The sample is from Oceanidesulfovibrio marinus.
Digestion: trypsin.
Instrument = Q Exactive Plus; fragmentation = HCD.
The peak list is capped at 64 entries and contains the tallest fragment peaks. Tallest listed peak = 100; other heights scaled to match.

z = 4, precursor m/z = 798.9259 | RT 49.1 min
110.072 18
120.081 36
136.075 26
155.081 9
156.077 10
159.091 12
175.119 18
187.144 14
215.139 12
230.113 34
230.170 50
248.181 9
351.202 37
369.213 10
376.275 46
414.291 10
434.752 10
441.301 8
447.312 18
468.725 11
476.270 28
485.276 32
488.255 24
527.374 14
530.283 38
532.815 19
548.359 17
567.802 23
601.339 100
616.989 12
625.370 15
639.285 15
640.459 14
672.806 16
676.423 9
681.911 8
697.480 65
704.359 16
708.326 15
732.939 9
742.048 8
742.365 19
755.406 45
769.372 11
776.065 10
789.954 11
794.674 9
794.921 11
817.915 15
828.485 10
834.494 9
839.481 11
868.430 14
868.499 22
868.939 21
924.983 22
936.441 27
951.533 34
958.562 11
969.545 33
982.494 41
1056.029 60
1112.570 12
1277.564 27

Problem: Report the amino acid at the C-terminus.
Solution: Arginine [R].

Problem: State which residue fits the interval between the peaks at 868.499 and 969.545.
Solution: Observed 101.046, residue mass 101.048, matched to threonine (T).

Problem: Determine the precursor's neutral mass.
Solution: Multiplying (m/z − 1.00728) by 4 gives a neutral mass of 3191.674 Da.

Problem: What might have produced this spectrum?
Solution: [TMT6plex]-EEIPGLTIFDLTK[TMT6plex]PEDHGPDFHAR (99%)

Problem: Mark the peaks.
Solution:
110.072 imm(H)
120.081 imm(F)
155.081 int. PG
175.119 y1
187.144 int. LT-CO
215.139 int. LT
230.170 intact tag
369.213 int. PGLT
468.725 y8++
488.255 b2
530.283 y4
601.339 b3
616.989 y14+++
639.285 y11++
704.359 y16+++
742.048 y17+++
742.365 y6
755.406 b5
817.915 y12++
868.430 y13++
868.499 b6
868.939 y13++ isotope
924.983 y14++
936.441 y8
951.533 b7-H2O
958.562 b13++
969.545 b7
982.494 y15++
1056.029 y16++
1112.570 y17++
1277.564 y11

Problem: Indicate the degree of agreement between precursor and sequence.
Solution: The computed m/z is 798.9237; the error is therefore +2.7 ppm.

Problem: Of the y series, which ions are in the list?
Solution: y1, y4, y6, y8, y11, y12, y13, y14, y15, y16 and y17.